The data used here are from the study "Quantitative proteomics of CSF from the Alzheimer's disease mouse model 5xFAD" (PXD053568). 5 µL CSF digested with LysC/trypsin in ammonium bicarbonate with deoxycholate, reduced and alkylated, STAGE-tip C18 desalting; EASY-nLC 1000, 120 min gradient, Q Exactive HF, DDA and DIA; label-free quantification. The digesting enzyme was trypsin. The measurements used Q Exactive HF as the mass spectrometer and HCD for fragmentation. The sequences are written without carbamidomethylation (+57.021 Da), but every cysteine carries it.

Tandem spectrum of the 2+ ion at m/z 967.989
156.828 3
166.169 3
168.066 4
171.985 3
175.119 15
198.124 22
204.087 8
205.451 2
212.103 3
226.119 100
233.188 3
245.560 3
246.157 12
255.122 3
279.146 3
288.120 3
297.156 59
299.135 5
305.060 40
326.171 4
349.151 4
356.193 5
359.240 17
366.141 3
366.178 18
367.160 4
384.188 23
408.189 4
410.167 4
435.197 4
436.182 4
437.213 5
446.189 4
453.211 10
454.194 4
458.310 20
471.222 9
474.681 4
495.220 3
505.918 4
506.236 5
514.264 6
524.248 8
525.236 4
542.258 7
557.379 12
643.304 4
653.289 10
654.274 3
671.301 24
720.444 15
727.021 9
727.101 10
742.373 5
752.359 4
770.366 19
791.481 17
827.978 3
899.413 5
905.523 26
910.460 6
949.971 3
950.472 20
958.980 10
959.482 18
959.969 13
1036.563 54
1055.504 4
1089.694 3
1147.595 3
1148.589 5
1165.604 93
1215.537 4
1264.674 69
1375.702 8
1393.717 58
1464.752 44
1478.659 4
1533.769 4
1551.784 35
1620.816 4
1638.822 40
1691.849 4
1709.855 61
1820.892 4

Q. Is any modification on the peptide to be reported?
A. Nope.

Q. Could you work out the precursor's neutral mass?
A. The neutral mass is 1933.963 Da, from (m/z − 1.00728) × 2.

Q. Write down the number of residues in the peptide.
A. Its length is 18 residues.

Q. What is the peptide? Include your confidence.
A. PQASSAEVEMNAYVVLAR
ID confidence: 0.99
Not ruled out: -

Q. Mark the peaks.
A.
m/z 175.119: y1
m/z 246.157: y2
m/z 359.240: y3
m/z 458.310: y4
m/z 557.379: y5
m/z 720.444: y6
m/z 791.481: y7
m/z 905.523: y8
m/z 1036.563: y9
m/z 1165.604: y10
m/z 1264.674: y11
m/z 1393.717: y12
m/z 1464.752: y13
m/z 1551.784: y14
m/z 1638.822: y15
m/z 1709.855: y16
m/z 226.119: b2
m/z 297.156: b3
m/z 384.188: b4
m/z 471.222: b5
m/z 542.258: b6
m/z 671.301: b7
m/z 770.366: b8
m/z 899.413: b9
m/z 1215.537: b12
m/z 1147.595: y10-H2O
m/z 1148.589: y10-NH3
m/z 1375.702: y12-H2O
m/z 1533.769: y14-H2O
m/z 1620.816: y15-H2O
m/z 1691.849: y16-H2O
m/z 1820.892: y17-NH3
m/z 910.460: y17-H2O²⁺
m/z 279.146: b3-H2O
m/z 366.178: b4-H2O
m/z 367.160: b4-NH3
m/z 453.211: b5-H2O
m/z 454.194: b5-NH3
m/z 524.248: b6-H2O
m/z 525.236: b6-NH3
m/z 653.289: b7-H2O
m/z 654.274: b7-NH3
m/z 752.359: b8-H2O
m/z 198.124: a2
m/z 356.193: a4
m/z 514.264: a6
m/z 643.304: a7
m/z 742.373: a8
m/z 958.980: prec-H2O²⁺
m/z 959.482: prec-NH3²⁺
m/z 288.120: internal-SAE
m/z 349.151: internal-NAY

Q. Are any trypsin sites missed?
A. None were missed.